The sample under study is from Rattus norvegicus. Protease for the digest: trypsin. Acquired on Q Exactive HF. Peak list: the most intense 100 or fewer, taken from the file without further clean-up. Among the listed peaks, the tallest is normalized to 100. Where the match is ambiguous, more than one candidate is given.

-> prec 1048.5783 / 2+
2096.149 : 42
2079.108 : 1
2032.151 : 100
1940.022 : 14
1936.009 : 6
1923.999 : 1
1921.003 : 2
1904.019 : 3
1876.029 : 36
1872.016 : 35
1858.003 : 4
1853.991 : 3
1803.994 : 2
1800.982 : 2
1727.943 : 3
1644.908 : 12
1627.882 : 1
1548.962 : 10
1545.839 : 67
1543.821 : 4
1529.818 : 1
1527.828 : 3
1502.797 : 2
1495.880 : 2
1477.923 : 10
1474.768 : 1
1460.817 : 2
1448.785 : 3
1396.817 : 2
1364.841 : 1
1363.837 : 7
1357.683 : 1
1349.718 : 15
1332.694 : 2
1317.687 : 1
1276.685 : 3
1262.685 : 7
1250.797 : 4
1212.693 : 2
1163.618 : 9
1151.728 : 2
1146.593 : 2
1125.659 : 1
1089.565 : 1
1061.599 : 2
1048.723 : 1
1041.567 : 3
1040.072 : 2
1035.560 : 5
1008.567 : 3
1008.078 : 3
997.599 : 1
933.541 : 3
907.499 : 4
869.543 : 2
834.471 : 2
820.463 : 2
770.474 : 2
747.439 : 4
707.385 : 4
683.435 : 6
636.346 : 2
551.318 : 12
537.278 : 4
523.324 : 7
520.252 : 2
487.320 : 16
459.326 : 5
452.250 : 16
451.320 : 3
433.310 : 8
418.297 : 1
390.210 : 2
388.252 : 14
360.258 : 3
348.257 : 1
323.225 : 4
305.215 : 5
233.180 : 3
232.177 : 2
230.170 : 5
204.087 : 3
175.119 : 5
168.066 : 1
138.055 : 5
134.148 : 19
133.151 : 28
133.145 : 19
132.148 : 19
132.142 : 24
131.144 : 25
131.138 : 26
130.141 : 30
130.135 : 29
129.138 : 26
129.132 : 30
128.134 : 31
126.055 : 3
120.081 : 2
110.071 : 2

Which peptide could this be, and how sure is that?
(+304.21)-M(+15.99)VPVSVQQSLAVFSQR (prob. 0.99)

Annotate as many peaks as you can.
175.12 is y1, 390.21 is y3, 537.28 is y4, 636.35 is y5, 707.39 is y6, 820.46 is y7, 907.50 is y8, 1035.56 is y9, 1163.62 is y10, 1262.69 is y11, 1349.72 is y12, 1448.79 is y13, 1545.84 is y14, 1644.91 is y15, 452.25 is b1, 551.32 is b2, 747.44 is b4, 834.47 is b5, 933.54 is b6, 1061.60 is b7, 1276.69 is b9, 1460.82 is b11, 520.25 is y4-NH3, 1146.59 is y10-NH3, 1332.69 is y12-NH3, 1527.83 is y14-H2O, 1627.88 is y15-NH3, 487.32 is b2-CH4SO, 770.47 is b5-CH4SO, 869.54 is b6-CH4SO, 997.60 is b7-CH4SO, 1125.66 is b8-CH4SO, 1212.69 is b9-CH4SO, 1396.82 is b11-CH4SO, 1495.88 is b12-CH4SO, 1904.02 is b15-H2O, 523.32 is a2, 1040.07 is precursor-NH3 2+, 2096.15 is precursor, 120.08 is Imm-F, 305.22 is cleaved tag, 128.13 is reporter, 129.13 is reporter, 129.14 is reporter, 130.14 is reporter, 130.14 is reporter, 131.14 is reporter, 131.14 is reporter, 132.14 is reporter, 132.15 is reporter, 133.15 is reporter, 133.15 is reporter, 134.15 is reporter

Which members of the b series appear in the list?
b1, b2, b4, b5, b6, b7, b9 and b11.